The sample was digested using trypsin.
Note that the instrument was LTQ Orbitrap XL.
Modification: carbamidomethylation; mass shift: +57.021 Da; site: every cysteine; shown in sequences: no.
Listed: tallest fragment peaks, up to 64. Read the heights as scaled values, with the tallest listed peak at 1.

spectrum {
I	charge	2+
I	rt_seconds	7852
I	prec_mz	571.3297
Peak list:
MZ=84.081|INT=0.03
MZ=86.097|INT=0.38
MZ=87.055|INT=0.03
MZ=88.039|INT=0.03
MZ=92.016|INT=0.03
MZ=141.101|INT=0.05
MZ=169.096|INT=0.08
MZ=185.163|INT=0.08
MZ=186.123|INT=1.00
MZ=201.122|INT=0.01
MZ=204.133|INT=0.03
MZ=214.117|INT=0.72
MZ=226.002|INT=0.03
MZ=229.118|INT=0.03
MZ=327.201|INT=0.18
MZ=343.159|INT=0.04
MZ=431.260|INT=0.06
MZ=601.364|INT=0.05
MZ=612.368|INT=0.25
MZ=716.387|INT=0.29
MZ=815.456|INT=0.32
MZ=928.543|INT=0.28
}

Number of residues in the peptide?
Its length is 11 residues.

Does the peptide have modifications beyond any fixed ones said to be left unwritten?
Yes, report deamidation on N5.

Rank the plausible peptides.
NVIVN[Deamidated]GINIGK, probability 99%

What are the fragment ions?
mz,ion
204.133,y2
431.260,y4
601.364,y6
716.387,y7
815.456,y8
928.543,y9
214.117,b2
327.201,b3
87.055,a1
186.123,a2
84.081,imm(K-NH3)
86.097,imm(L/I)

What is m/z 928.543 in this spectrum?
m/z 928.543 is labelled y9, which refers to the last 9 residues (IVNGINIGK), charge 1+.

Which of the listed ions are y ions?
y2, y4, y6, y7, y8 and y9.

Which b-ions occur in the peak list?
b2 and b3.